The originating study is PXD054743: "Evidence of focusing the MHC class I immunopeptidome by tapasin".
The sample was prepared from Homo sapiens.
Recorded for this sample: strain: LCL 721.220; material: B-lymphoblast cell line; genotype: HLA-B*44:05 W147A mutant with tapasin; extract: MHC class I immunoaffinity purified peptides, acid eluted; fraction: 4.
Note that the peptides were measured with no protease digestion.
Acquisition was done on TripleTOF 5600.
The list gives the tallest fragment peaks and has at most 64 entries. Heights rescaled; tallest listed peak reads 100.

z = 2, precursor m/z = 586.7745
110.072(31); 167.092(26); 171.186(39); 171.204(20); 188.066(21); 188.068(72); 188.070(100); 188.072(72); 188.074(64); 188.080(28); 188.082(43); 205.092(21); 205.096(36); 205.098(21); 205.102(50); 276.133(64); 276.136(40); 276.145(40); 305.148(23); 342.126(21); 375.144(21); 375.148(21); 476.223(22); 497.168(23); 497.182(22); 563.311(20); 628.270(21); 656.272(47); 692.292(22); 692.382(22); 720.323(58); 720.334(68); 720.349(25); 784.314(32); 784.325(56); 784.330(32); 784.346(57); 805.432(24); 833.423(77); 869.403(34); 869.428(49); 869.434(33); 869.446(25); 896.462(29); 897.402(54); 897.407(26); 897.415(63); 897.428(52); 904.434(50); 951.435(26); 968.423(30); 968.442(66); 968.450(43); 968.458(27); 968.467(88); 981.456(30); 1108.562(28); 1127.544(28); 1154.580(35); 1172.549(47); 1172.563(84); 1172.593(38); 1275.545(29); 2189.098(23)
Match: M(+15.99)EELHQLAW
Confidence in the match: highly likely
Mods: oxidation on M1
Molecular formula: C52H77N13O16S
Mass error: +1.1 ppm
Cleavages seen: 5 of 8
Protein match: Nuclear receptor ROR-beta (RORB, Q92753)
Taxon: Homo sapiens
Neutral mass: 1171.534 Da
Residues whose order the peaks leave open: M1-E2, E3-H5
Marked peaks: Imm-H at 110.072, y1 at 205.098, y2 at 276.133, b3-CH4SO at 342.126, a5 at 628.270, b5 at 656.272, b6-CH4SO at 720.334, b6 at 784.330, b7-CH4SO at 833.423, a7 at 869.428, y7 at 896.462, b7 at 897.415, b8 at 968.450, precursor at 1172.549